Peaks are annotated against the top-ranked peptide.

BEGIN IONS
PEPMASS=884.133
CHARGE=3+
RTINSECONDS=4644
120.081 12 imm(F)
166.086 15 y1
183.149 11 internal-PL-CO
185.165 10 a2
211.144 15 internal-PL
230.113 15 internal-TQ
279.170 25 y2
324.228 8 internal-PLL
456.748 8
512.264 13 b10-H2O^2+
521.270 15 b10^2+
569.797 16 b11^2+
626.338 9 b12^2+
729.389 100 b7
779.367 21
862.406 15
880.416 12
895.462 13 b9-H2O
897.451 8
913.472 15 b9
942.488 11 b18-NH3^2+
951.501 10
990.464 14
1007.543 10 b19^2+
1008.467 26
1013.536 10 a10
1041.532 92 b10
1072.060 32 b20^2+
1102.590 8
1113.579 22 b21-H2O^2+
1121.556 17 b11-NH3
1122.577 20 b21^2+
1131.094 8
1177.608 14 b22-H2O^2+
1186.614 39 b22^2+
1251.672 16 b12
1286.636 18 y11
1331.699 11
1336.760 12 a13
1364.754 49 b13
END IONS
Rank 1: VLTRSGDPSQPLLPQHSSLETQLF (confidence 0.90)
Formula: C117H188N32O38 | Calculated monoisotopic mass: 2649.3762 Da | Backbone bonds with an ion: 11 of 23 | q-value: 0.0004 | From protein: Band 3 anion transport protein (SLC4A1, P02730) | Residues: 177-200 | Species: Homo sapiens

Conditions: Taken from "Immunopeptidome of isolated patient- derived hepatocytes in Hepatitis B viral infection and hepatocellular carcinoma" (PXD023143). The specimen is from Homo sapiens. Sample conditions: extract: HLA-I bound peptides (immunoprecipitation). No protease digestion was performed before the peptides were measured. Measured on Orbitrap Fusion Lumos (HCD).